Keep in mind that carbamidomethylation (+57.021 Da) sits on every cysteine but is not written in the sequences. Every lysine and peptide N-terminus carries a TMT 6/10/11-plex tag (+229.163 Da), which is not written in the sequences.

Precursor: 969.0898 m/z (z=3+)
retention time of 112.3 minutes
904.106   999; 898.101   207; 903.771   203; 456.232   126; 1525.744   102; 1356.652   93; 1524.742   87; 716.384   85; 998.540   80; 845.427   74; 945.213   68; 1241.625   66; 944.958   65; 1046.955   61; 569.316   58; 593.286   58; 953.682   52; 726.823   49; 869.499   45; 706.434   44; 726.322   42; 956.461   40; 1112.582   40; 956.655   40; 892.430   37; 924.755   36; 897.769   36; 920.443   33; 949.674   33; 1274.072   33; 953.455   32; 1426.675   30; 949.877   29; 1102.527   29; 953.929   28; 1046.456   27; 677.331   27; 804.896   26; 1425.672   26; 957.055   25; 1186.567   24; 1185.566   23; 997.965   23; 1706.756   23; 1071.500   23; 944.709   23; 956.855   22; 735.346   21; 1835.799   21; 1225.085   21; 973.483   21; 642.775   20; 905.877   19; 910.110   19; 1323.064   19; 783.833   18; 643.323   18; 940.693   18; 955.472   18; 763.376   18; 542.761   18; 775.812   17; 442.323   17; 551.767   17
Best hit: IVTYYENEDS[Phospho]VT[Phospho]EQEFIGHSR (prob. 0.99)
Mods: phosphorylation on S10 and phosphorylation on T12
Monoisotopic mass: 2904.2459 Da
Error: +0.6 ppm
Share of listed intensity explained: 35%
Bond coverage: 13 of 20
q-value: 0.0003
Source protein: Phosphatidylinositol 4-kinase, putative (PF3D7_0419900, B9ZSJ6)
Location: 4786-4806
Protein's organism: Plasmodium falciparum
Order not shown by the fragments: I1-V2, T3-Y4, S10-T12, G18-R21
Fragment matches: 456.232 (y4), 1525.744 (b11-H3PO4 13C), 1356.652 (b9), 1524.742 (b11-H3PO4), 716.384 (y6), 998.540 (b6), 845.427 (y7), 1241.625 (b8), 569.316 (y5), 593.286 (y10-H3PO4 2+), 726.823 (y12-H3PO4 2+ 13C), 869.499 (b5), 706.434 (b4), 726.322 (y12-H3PO4 2+), 956.461 (y8-NH3), 1112.582 (b7), 1426.675 (b10-H3PO4 13C), 1102.527 (y9), 1425.672 (b10-H3PO4), 1186.567 (y10-H3PO4 13C), 1185.566 (y10-H3PO4), 973.483 (y8), 783.833 (y13-H3PO4 2+), 955.472 (y8-H2O), 542.761 (y9-H2O 2+), 442.323 (b2), 551.767 (y9 2+)

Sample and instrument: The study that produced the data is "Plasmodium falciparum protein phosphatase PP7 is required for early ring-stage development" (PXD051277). Organism(s): Plasmodium falciparum 3D7. Recorded for this sample: strain: 3D7 DiCre PP7-HA:loxP; material: schizonts (saponin-lysed parasite pellet); medium: RPMI 1640 with Albumax II in human erythrocytes; extract: SMOAC phosphopeptide enrichment, basic reversed-phase fractionation; tmt channels: vehicle (DMSO) vs rapamycin-induced PP7 disruption, 5 each; fraction: fraction 4. Proteins were proteolysed with trypsin. Instrument = Orbitrap Eclipse; fragmentation = CID.